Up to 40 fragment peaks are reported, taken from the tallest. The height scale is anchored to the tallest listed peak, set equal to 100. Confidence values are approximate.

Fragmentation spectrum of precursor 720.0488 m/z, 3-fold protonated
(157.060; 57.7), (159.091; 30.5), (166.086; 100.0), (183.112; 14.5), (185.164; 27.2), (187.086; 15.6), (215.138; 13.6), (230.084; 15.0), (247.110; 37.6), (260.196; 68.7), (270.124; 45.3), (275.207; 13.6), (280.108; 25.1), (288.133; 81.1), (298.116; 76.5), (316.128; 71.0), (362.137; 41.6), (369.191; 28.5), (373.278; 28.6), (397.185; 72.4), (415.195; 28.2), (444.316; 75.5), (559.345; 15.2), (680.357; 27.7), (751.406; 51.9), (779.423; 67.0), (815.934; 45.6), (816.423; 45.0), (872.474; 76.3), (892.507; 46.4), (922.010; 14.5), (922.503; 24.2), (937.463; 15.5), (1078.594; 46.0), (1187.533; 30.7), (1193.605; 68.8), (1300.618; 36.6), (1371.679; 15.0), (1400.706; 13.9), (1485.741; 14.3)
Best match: EWVLENQANRPVYN(deam)ALLK [highly likely]
Mods: deamidation on N14 | Precursor mass error: +1.3 ppm | Intensity explained: 45% | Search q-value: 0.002 | Residues whose order the peaks leave open: E1-W2, N6-Y13, L17-K18
Peak identities:
159.091: imm. W
260.196: y2
288.133: a2
298.116: b2-H2O
316.128: b2
373.278: y3
397.185: b3-H2O
415.195: b3
444.316: y4
559.345: y5
751.406: y13++
815.934: y14++
872.474: y15++
922.010: y16++

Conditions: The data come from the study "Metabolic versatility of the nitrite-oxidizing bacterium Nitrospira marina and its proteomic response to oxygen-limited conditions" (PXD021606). Origin (species): Nitrospira marina Nb-295. The sample: strain: Nb-295; material: cells. Digest: trypsin. Data acquired on Q Exactive.